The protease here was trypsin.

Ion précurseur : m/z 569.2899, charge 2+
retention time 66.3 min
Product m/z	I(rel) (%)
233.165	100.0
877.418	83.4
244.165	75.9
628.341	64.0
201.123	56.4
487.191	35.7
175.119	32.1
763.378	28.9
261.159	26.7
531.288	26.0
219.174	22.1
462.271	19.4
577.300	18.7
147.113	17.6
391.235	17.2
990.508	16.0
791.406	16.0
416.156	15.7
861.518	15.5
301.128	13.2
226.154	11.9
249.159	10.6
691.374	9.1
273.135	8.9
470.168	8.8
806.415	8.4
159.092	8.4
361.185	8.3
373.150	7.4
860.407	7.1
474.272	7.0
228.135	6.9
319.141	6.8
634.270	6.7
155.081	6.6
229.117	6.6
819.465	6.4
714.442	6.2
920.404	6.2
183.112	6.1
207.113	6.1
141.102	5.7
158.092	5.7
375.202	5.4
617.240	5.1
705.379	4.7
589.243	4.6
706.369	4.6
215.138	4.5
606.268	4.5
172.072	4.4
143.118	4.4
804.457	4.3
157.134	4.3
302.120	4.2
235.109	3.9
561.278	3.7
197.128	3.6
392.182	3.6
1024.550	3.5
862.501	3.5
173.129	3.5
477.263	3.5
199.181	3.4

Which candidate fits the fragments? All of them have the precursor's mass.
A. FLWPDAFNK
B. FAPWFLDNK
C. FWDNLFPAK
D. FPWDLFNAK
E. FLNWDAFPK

Option E. Series b and y, matched ions: 4 for A, 4 for B, 3 for C, 2 for D and 11 for E.

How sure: 99%
Matched peaks:
147.113  y1
159.092  imm(W)
226.154  y2-H2O
228.135  int LN
233.165  a2
244.165  y2
261.159  b2
273.135  int NW-CO
301.128  int NW
373.150  int WDA
375.202  b3
391.235  y3
416.156  int NWD
462.271  y4
487.191  int NWDA
561.278  b4
577.300  y5
763.378  y6
877.418  y7
990.508  y8